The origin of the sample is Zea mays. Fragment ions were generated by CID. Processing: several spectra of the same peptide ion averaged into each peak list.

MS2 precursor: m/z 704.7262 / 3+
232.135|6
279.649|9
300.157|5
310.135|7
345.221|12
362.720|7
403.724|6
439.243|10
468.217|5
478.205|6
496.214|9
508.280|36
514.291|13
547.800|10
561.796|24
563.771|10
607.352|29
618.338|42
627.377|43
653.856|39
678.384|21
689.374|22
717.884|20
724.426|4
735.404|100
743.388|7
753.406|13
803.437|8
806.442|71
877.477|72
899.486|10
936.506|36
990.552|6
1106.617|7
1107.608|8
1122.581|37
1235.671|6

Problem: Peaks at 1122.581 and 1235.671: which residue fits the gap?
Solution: The match is leucine or isoleucine (L/I): gap 113.090, residue mass 113.084.

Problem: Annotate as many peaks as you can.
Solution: {"y2 +GR": 232.135, "y3 +L": 345.221, "y4 +Y": 508.280, "y5 +V": 607.352, "y6 +A": 678.384, "y7 +G": 735.404, "y8 +A": 806.442, "y8(2+)": 403.724, "y9 +A": 877.477, "y9(2+)": 439.243, "y10 +L": 990.552, "y14(2+)": 743.388, "b5": 514.291, "b6 +L": 627.377, "b7 +P": 724.426, "b9 +PD": 936.506, "b10 +W": 1122.581, "b11 +L": 1235.671, "int. PPD": 310.135, "int. PPDW": 496.214}

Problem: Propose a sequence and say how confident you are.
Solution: FPVGILPPDWLAAGAVYLGR
ID confidence: 95%

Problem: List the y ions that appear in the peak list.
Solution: y2, y3, y4, y5, y6, y7, y8, y9, y10 and y14.

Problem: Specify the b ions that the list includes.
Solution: b5, b6, b7, b9, b10 and b11.

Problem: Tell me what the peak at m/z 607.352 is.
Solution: What appears at m/z 607.352 is y5, namely the last 5 residues (VYLGR), charge 1+.